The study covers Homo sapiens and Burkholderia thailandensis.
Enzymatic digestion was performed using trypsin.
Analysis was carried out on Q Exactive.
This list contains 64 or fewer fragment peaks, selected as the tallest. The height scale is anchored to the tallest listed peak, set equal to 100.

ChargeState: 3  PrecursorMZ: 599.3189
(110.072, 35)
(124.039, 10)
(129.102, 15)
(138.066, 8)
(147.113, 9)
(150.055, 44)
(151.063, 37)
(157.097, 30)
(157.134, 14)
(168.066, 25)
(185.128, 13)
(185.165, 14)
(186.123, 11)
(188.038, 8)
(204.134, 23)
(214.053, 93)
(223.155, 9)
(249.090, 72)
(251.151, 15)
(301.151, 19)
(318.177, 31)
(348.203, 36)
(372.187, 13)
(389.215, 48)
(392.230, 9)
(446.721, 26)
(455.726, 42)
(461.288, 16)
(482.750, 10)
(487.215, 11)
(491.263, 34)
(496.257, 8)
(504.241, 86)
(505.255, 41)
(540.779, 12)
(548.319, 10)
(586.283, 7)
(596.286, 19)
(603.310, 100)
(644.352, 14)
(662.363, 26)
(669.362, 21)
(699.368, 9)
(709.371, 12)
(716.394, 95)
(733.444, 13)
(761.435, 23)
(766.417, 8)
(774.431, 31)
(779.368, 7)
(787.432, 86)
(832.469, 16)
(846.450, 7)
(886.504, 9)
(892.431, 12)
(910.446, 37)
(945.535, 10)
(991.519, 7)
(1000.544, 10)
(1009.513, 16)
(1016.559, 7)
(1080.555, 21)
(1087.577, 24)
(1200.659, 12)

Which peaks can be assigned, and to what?
147.113	y1
204.134	y2
318.177	y3
389.215	y4
504.241	y5
603.310	y6
716.394	y7
787.432	y8
886.504	y9
1000.544	y10
1087.577	y11
1200.659	y12
669.362	y13 2+
774.431	y15 2+
249.090	b2
596.286	b5
709.371	b6
910.446	b8
455.726	b8 2+
1009.513	b9
1080.555	b10
540.779	b10 2+
129.102	y1-H2O
186.123	y2-H2O
301.151	y3-NH3
372.187	y4-NH3
487.215	y5-NH3
586.283	y6-NH3
699.368	y7-NH3
846.450	b8-CH4SO
892.431	b8-H2O
446.721	b8-H2O 2+
496.257	b9-H2O 2+
1016.559	b10-CH4SO
157.134	AL-CO internal
185.128	AL internal
223.155	LH-CO internal
251.151	LH internal
348.203	PLH internal
461.288	PLHI internal
548.319	PLHIS internal
662.363	PLHISN internal
110.072	immonium H

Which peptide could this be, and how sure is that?
1. TM(ox)PLHISNVALVDANGK, 99%

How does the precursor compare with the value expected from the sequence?
The calculated m/z comes out at 599.3172, for an error of +2.8 ppm.

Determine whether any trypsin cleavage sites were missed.
Count: 0.

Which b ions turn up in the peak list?
b2, b5, b6, b8, b9 and b10.